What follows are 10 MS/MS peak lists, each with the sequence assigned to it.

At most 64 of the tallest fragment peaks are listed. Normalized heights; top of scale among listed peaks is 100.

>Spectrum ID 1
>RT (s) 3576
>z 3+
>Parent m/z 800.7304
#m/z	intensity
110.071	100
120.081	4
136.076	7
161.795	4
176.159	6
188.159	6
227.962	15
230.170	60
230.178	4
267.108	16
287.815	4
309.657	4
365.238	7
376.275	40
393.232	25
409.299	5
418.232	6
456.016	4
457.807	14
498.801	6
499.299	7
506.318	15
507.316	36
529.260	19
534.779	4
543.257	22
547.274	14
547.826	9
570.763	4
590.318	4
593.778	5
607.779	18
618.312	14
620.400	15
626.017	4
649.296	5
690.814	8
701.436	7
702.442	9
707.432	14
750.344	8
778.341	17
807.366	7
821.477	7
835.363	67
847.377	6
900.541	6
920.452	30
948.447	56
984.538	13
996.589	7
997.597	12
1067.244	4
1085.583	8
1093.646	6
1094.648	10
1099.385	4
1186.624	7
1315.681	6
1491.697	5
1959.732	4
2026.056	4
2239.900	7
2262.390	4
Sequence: [TMT6plex]-GMEAC[Carbamidomethyl]GIHETTYNSIMK[TMT6plex] [near certain, 99%]
Identified fragments:
immonium H: 110.071
immonium Y: 136.076
intact tag: 230.170
int HE: 267.108
y1: 376.275
b2: 418.232
y2: 507.316
b3-18: 529.260
y7-17^2+: 534.779
b8^2+: 543.257
b3: 547.274
a4: 590.318
b9^2+: 607.779
b4: 618.312
y3: 620.400
b10-18^2+: 649.296
y4: 707.432
a5: 750.344
b5: 778.341
a6: 807.366
y5: 821.477
b6: 835.363
b13^2+: 847.377
a7: 920.452
b7: 948.447
y6: 984.538
y7: 1085.583
y8: 1186.624
y9: 1315.681

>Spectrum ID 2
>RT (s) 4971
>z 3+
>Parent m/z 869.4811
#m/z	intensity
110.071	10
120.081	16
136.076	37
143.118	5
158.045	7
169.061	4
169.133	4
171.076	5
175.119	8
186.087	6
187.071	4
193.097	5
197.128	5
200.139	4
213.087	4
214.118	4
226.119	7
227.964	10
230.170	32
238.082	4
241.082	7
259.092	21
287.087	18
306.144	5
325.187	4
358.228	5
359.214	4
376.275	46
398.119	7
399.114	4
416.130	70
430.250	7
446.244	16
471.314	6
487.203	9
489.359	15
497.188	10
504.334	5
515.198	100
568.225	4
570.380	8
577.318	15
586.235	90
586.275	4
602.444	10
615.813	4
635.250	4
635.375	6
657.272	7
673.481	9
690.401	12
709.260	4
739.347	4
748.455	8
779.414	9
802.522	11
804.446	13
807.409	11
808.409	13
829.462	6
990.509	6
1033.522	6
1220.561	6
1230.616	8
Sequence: [TMT6plex]-QIVSGDTANDLTSVNILMQK[TMT6plex] at M+1 [very likely, 90%]
Identified fragments:
intact tag: 230.170
b1: 358.228
y1: 376.275
b2: 471.314
y2: 504.334
b3: 570.380
y3: 635.375
y4: 748.455
b6: 829.462
b10: 1230.616

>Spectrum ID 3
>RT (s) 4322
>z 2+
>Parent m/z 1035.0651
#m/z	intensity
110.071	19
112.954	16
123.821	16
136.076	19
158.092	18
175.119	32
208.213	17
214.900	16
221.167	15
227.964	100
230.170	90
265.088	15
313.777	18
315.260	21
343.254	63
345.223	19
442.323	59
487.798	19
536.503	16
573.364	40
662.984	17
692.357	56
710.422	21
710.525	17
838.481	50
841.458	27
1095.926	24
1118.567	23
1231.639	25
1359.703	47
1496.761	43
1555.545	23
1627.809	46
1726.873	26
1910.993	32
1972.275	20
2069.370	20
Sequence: [TMT6plex]-LVMHQLTC[Carbamidomethyl]NGVLEGIR [near certain, 99%]
Identified fragments:
immonium H: 110.071
y1-17: 158.092
y1: 175.119
intact tag: 230.170
a1: 315.260
b1: 343.254
y3: 345.223
b2: 442.323
b3: 573.364
b10^2+: 692.357
b4: 710.422
b5: 838.481
y10: 1118.567
y11: 1231.639
y12: 1359.703
y13: 1496.761
y14: 1627.809
y15: 1726.873

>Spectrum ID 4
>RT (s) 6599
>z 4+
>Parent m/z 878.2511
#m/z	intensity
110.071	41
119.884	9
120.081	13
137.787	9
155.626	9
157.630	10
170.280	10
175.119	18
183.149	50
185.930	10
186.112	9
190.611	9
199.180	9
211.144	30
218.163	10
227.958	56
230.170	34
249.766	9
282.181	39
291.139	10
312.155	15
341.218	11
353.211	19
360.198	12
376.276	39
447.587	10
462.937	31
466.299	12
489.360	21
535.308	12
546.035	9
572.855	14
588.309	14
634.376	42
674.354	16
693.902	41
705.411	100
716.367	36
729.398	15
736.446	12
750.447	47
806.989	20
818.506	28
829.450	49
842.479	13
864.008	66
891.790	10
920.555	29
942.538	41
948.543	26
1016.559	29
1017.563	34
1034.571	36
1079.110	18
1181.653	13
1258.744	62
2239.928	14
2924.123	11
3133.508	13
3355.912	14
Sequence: [TMT6plex]-AFSVALESIPLALAENSGLHPIETLSELK[TMT6plex] at M+2 [very likely, 85%]; alternatively another sequence or form [long shot, 15%]
Identified fragments:
immonium H: 110.071
immonium F: 120.081
intact tag: 230.170
int PLA: 282.181
y1: 376.276
int PLALA: 466.299
y2: 489.360
b3: 535.308
b4: 634.376
b5: 705.411
b8-18: 1016.559
b8-18 iso1: 1017.563
b8: 1034.571
y9: 1258.744

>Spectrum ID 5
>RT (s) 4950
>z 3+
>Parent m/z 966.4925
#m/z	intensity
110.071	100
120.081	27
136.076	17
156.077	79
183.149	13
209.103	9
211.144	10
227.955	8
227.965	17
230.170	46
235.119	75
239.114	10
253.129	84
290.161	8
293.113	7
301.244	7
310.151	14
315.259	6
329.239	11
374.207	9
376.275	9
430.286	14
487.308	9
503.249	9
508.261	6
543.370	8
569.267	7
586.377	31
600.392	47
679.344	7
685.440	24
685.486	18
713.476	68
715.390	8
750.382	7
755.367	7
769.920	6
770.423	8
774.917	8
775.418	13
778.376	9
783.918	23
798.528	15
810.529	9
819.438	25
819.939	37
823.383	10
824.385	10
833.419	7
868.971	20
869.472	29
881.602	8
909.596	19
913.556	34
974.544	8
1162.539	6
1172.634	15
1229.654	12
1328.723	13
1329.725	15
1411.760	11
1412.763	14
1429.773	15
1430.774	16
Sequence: [TMT6plex]-VTGVVLDSGDGVTHAVPIYEGFAMPH [near certain, 99%]
Identified fragments:
immonium H: 110.071
immonium F: 120.081
immonium Y: 136.076
y1: 156.077
int PI-28: 183.149
int HA: 209.103
int PI: 211.144
intact tag: 230.170
y2-18: 235.119
int TH: 239.114
y2: 253.129
int YE: 293.113
a1: 301.244
int THA: 310.151
b1: 329.239
int PIY: 374.207
b2: 430.286
b3: 487.308
int PIYE: 503.249
b4: 586.377
b5: 685.440
b14-18^2+: 774.917
b14-18^2+ iso1: 775.418
b14^2+: 783.918
b6: 798.528
b15^2+: 819.438
b15^2+ iso1: 819.939
b16^2+: 868.971
b16^2+ iso1: 869.472
b7: 913.556
b10: 1172.634
b11: 1229.654
b12: 1328.723
b12 iso1: 1329.725
b13-18: 1411.760
b13-18 iso1: 1412.763
b13: 1429.773
b13 iso1: 1430.774

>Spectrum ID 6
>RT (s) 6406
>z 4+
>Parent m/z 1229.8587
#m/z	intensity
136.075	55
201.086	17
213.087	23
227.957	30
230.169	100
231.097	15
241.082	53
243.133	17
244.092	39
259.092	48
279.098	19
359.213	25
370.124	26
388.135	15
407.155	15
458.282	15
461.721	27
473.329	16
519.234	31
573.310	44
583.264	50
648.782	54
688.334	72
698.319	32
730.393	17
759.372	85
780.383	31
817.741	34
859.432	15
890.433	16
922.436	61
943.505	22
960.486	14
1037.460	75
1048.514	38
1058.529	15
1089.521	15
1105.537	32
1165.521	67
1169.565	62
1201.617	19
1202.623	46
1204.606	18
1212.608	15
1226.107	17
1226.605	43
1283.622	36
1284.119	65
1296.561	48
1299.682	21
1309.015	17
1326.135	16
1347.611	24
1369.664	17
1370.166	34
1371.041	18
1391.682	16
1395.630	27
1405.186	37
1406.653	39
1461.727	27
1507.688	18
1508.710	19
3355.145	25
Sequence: [TMT6plex]-EVDDAYDQMVIDDK[TMT6plex]NQIDTAALIEMLTGK[TMT6plex]GEEEEEEAA at M+1 [very likely, 90%]
Identified fragments:
immonium Y: 136.075
int EA: 201.086
intact tag: 230.169
int EE-28: 231.097
int EE-18: 241.082
int IE: 243.133
int DQ: 244.092
int EE: 259.092
int YD: 279.098
b1: 359.213
int EEE-18: 370.124
int EEE: 388.135
int YDQ: 407.155
b2: 458.282
b3: 573.310
b4: 688.334
b5: 759.372
b6: 922.436
b7: 1037.460
b14^2+: 1048.514
b15^2+: 1105.537
b8: 1165.521
b16^2+: 1169.565
b17^2+: 1226.107
b17^2+ iso1: 1226.605
b18^2+: 1283.622
b18^2+ iso1: 1284.119
b9: 1296.561
b20^2+: 1369.664
b20^2+ iso1: 1370.166
b10: 1395.630
b21^2+: 1405.186
y11: 1406.653
b22^2+: 1461.727
y12: 1507.688
b11: 1508.710

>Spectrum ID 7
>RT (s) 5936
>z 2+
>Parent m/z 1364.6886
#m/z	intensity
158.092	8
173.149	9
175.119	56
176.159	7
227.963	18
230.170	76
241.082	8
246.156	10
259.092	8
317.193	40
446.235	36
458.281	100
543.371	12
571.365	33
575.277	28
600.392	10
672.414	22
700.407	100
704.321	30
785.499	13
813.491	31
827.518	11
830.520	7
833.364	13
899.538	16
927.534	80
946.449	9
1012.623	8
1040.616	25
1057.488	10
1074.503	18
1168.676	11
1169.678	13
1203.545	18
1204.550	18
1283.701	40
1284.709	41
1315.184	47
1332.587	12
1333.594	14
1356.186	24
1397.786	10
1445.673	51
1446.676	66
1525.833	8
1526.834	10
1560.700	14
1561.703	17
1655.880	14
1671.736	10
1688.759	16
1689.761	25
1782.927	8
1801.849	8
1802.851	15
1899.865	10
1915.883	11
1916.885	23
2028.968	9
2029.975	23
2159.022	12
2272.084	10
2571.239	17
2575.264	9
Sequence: [TMT6plex]-K[Succinyl]LELNIQDLEEQLEEEEAAR [very likely, 90%]
Identified fragments:
y1-17: 158.092
y1: 175.119
intact tag: 230.170
int EE-18: 241.082
y2: 246.156
int EE: 259.092
y3: 317.193
y4: 446.235
b1: 458.281
a2: 543.371
b2: 571.365
y5: 575.277
a3: 672.414
b3: 700.407
y6: 704.321
a4: 785.499
b4: 813.491
y7: 833.364
a5: 899.538
b5: 927.534
y8: 946.449
a6: 1012.623
b6: 1040.616
y9-17: 1057.488
y9: 1074.503
b7: 1168.676
b7 iso1: 1169.678
y10: 1203.545
y10 iso1: 1204.550
b8: 1283.701
b8 iso1: 1284.709
y11: 1332.587
y11 iso1: 1333.594
precursor-17^2+: 1356.186
y12: 1445.673
y12 iso1: 1446.676
b10: 1525.833
b10 iso1: 1526.834
y13: 1560.700
y13 iso1: 1561.703
y14-17: 1671.736
y14: 1688.759
y14 iso1: 1689.761
b12: 1782.927
y15: 1801.849
y15 iso1: 1802.851
y16: 1915.883
y16 iso1: 1916.885
y17: 2028.968

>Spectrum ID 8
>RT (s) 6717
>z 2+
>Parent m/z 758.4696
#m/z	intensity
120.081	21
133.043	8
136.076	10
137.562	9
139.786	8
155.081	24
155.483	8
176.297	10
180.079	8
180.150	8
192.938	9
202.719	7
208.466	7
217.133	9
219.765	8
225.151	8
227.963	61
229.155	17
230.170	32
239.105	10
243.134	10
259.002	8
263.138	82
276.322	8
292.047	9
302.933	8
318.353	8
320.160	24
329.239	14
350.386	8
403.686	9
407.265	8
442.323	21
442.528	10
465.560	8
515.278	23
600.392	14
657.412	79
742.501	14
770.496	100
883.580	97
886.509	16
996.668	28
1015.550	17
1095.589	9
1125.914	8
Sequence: [TMT6plex]-VLASGLLLVTGPF [near certain, 99%]
Identified fragments:
immonium F: 120.081
int GP: 155.081
intact tag: 230.170
y2: 263.138
y3: 320.160
b1: 329.239
b2: 442.323
b4: 600.392
b5: 657.412
a6: 742.501
b6: 770.496
b7: 883.580
b8: 996.668

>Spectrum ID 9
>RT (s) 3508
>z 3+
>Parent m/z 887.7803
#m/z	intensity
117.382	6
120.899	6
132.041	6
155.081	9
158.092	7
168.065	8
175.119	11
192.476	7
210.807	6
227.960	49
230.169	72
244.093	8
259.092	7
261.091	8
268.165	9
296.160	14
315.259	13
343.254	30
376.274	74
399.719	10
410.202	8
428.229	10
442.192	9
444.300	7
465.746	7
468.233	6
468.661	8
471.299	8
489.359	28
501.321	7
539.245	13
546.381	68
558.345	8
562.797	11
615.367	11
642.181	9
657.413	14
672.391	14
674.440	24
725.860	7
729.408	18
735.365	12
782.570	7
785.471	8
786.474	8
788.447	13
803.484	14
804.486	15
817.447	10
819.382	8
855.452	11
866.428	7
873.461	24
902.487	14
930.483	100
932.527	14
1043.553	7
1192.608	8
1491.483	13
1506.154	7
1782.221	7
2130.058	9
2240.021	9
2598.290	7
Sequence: [TMT6plex]-LTGGGGGSGGPPTNEMEEEQGLK[TMT6plex] at M+1 [very likely, 95%]; alternatively [TMT6plex]-LTGGGGGSGGPPTN[Deamidated]EMEEEQGLK[TMT6plex] [long shot, 5%]
The extra dalton could be deamidation or an isotope peak.
Identified fragments (best match):
int GP: 155.081
intact tag: 230.169
int NE: 244.093
int EE: 259.092
int EM: 261.091
int PPT: 296.160
a1: 315.259
b1: 343.254
y1: 376.274
int PPTN: 410.202
int PTNE: 442.192
b2: 444.300
y2: 489.359
b3: 501.321
int PPTNE: 539.245
y3: 546.381
b4: 558.345
b5: 615.367
y4-17: 657.413
b6: 672.391
y4: 674.440
b7: 729.408
y5-18: 785.471
y5-18 iso1: 786.474
y5: 803.484
y5 iso1: 804.486
b9-18: 855.452
b9: 873.461
a10: 902.487
b10: 930.483
y6: 932.527
y7-18: 1043.553
y8: 1192.608

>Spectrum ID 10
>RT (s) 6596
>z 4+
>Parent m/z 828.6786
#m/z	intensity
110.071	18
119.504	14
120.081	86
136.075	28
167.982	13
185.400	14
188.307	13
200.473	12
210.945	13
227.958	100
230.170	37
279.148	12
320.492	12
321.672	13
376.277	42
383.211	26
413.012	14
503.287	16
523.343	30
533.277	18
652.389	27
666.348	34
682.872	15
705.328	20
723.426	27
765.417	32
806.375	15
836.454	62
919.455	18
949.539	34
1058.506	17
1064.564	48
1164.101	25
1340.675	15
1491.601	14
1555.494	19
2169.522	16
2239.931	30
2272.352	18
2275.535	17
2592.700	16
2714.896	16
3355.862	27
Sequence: [TMT6plex]-STN[Deamidated]GDTLLGGEDFDNHIVNFLVAEFK[TMT6plex] [very likely, 85%]; alternatively another sequence or form [long shot, 15%]
Identified fragments:
immonium H: 110.071
immonium F: 120.081
intact tag: 230.170
y1: 376.277
y2: 523.343
b3: 533.277
y3: 652.389
b5: 705.328
y4: 723.426
b6: 806.375
b7: 919.455
b18^2+: 1058.506

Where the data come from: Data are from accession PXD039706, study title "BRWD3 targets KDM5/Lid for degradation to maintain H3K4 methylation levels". Species: Drosophila melanogaster. Sample details: material: embryos; time: 18-24 h after egg laying; extract: anti-HA immunoprecipitation; mixed conditions: BRWD3-HA IP and Oregon-R control IP, 3 replicates each. Digested with trypsin. The mass spectrometer used was Orbitrap Fusion, with HCD as the fragmentation method.